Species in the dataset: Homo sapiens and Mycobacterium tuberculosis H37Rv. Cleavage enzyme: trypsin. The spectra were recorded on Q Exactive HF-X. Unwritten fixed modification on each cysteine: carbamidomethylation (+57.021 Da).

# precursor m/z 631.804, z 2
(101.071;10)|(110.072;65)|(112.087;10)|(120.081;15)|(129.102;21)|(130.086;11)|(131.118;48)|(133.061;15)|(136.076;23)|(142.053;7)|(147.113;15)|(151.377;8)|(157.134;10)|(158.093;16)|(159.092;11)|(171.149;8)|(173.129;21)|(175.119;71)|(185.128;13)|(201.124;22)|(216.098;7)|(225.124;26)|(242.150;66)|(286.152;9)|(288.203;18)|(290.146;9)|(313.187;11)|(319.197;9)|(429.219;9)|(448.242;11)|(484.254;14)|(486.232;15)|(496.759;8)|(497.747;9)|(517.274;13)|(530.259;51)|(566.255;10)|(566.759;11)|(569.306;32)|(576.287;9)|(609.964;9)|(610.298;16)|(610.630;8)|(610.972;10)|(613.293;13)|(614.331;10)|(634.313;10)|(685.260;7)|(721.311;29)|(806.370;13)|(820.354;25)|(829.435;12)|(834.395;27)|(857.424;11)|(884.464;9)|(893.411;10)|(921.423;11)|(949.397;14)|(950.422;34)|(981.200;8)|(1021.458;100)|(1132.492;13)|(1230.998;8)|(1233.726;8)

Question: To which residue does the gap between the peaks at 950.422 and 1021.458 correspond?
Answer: With a residue mass of 71.037, alanine (A) matches the gap of 71.036.

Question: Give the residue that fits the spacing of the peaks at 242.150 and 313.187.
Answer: Observed 71.037, residue mass 71.037, matched to alanine (A).

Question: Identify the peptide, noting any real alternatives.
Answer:
#1 IQAGSGDWEATK - 99%

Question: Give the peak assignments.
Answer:
mz,ion
147.113,y_1
319.197,y_3
448.242,y_4
634.313,y_5
806.370,y_7
950.422,y_9
1021.458,y_10
242.150,b_2
313.187,b_3
129.102,y_1-H2O
130.086,y_1-NH3
1132.492,y_11-NH3
566.255,y_11-H2O^2
225.124,b_2-NH3
216.098,int(AGS)
101.071,imm(Q)
159.092,imm(W)
566.759,y_11-H2O^2 isotope

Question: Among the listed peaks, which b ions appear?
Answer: b2 and b3.

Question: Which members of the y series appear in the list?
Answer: y1, y3, y4, y5, y7, y9 and y10.